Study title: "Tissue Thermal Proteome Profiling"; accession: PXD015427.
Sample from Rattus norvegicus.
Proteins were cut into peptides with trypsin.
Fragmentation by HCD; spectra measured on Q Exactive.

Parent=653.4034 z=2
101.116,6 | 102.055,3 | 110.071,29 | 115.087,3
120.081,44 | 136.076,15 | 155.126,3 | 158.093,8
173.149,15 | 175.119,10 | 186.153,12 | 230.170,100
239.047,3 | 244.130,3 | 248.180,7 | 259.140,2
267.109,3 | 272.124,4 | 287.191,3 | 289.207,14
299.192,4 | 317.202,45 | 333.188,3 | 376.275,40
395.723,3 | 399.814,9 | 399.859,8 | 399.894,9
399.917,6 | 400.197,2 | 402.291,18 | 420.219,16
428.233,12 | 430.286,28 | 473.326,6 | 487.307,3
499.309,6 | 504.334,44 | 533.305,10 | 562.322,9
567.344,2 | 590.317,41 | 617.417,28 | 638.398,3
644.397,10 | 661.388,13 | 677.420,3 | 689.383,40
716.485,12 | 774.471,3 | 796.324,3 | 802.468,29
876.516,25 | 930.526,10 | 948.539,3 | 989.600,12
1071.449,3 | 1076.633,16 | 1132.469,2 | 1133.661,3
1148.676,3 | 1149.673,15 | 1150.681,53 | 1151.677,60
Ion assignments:
- 376.275: y(1) +K(tmt)
- 504.334: y(2) +Q
- 617.417: y(3) +I
- 716.485: y(4) +V
- 876.516: y(5) +C(cam)
- 989.600: y(6) +I
- 317.202: b(1) +(tmt)-S
- 430.286: b(2) +I
- 590.317: b(3) +C(cam)
- 689.383: b(4) +V
- 802.468: b(5) +I
- 930.526: b(6) +Q
- 487.307: y(2)-NH3
- 289.207: a(1)
- 402.291: a(2)
- 562.322: a(3)
- 661.388: a(4)
- 774.471: a(5)
- 644.397: precursor-H2O(2+)
- 230.170: cleaved tag
Peptide: (tmt)-SIC(cam)VIQK(tmt) 0.99
PTMs: a TMT 6/10/11-plex tag on the N-terminus, carbamidomethylation on C3 and a TMT 6/10/11-plex tag on K7
Elemental formula: C52[13C]8H106N12[15N]2O15S
Calculated monoisotopic mass: 1304.7892 Da
Precursor error: +2.3 ppm
Matched intensity: 54%
Cleavages seen: 6 of 6
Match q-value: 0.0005
Protein match: Misato mitochondrial distribution and morphology regulator 1 (Msto1, A0A8I6AIT8)
Protein's organism: Rattus norvegicus
Residues the ladder does not order: none